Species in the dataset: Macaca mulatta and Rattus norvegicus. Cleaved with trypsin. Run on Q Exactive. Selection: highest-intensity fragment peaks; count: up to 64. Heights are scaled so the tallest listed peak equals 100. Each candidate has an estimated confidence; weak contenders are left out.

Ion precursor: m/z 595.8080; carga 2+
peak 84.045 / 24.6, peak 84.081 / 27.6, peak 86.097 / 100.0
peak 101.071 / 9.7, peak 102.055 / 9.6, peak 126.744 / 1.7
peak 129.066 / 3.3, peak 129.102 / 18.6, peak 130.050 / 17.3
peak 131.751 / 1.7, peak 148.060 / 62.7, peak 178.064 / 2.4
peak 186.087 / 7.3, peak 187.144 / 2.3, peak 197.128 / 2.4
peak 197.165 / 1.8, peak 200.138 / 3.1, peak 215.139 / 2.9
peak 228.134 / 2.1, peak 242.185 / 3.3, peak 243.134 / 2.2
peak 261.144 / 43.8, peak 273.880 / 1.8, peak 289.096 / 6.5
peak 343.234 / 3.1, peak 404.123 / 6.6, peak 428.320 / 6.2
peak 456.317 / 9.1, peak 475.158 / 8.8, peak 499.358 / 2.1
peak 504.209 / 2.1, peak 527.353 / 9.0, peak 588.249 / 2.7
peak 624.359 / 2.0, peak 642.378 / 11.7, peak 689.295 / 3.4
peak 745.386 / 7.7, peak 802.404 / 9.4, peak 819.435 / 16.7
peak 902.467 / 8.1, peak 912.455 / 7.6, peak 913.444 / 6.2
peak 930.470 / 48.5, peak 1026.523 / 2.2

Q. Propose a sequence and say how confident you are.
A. KITIADCGQLE
Certainty: very strong

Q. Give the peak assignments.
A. {"84.045": "imm(E-H2O)", "84.081": "imm(K-NH3)", "86.097": "imm(L/I)", "101.071": "imm(Q)", "102.055": "imm(E)", "130.050": "y1-H2O", "148.060": "y1", "186.087": "int. GQ", "187.144": "int. IT-CO", "197.128": "int. IT-H2O", "215.139": "int. IT", "242.185": "b2", "243.134": "y2-H2O", "261.144": "y2", "289.096": "int. CGQ", "343.234": "b3", "404.123": "int. DCGQ", "428.320": "a4", "456.317": "b4", "499.358": "a5", "527.353": "b5", "642.378": "b6", "745.386": "b7", "802.404": "b8", "902.467": "a9", "912.455": "b9-H2O", "913.444": "b9-NH3", "930.470": "b9", "1026.523": "b10-NH3"}

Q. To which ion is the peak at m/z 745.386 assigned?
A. m/z 745.386, ion b7, the first 7 residues (KITIADC), charge 1+.

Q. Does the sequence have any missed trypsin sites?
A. The missed-cleavage count is 1, with no cut after K1.